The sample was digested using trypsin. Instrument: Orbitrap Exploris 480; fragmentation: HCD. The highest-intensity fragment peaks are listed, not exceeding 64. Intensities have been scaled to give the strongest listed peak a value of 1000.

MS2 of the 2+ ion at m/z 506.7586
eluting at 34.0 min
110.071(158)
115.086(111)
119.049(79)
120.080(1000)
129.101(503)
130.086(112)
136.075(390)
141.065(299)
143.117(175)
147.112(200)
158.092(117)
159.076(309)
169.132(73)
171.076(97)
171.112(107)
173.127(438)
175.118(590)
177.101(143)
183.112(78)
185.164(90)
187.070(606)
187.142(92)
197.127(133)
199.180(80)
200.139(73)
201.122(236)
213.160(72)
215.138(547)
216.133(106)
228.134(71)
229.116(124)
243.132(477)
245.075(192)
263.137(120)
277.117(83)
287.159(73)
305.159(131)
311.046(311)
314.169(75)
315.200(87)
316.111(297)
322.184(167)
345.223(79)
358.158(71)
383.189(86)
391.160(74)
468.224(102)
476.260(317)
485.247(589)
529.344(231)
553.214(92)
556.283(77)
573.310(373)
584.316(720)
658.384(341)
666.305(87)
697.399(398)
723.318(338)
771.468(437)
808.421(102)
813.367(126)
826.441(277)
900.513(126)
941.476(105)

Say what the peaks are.
175.118 y1 +R; 322.184 y2 +F; 485.247 y3 +Y; 584.316 y4 +V; 697.399 y5 +L; 826.441 y6 +E; 941.476 y7 +D; 187.070 b2 +AD; 316.111 b3 +E; 158.092 y1-NH3; 305.159 y2-NH3; 468.224 y3-NH3; 159.076 a2; 185.164 internal LV-CO; 213.160 internal LV; 245.075 internal DE; 263.137 internal VY; 358.158 internal DEL; 120.080 F immonium; 136.075 Y immonium

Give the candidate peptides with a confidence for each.
* ADELVYFR 99%
Likely interfering peptide: LEIEAIAVR, charge 2, m/z 507.30; its peaks: 243.132 b2; 345.223 y3; 529.344 y5; 658.384 y6; 771.468 y7; 900.513 y8